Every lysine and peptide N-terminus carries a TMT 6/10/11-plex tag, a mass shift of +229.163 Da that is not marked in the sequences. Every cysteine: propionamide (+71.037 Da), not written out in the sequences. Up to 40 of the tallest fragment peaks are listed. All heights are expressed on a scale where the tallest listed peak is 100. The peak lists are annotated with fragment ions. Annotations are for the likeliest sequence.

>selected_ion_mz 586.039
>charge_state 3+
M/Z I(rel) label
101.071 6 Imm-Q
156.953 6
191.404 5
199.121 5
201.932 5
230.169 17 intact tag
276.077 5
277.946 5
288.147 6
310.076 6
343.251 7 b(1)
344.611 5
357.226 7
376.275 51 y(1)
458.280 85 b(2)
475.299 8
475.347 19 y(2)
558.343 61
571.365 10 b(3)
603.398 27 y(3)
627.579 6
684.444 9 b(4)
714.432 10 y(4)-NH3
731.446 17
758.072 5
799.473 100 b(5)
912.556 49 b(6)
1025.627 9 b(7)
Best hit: LDLLDILQQVK (secure, 99%)
Modifications: only the fixed ones
Matched intensity: 72%
Species: Mus musculus
Precursor neutral mass: 1755.095 Da
Cleavage: one end was not made by the enzyme

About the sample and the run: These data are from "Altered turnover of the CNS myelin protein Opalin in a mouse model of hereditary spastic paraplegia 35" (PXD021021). In terms of species, the sample is from Mus musculus. The sample: material: brain myelin; mixed conditions: wild type and FA2H knockout at 6, 13 and 17 months. The proteins were cleaved with trypsin. Spectrometer: LTQ Orbitrap Velos. These are deconvoluted peaks, so an ion of higher charge, the precursor included, can appear at its 1+ m/z.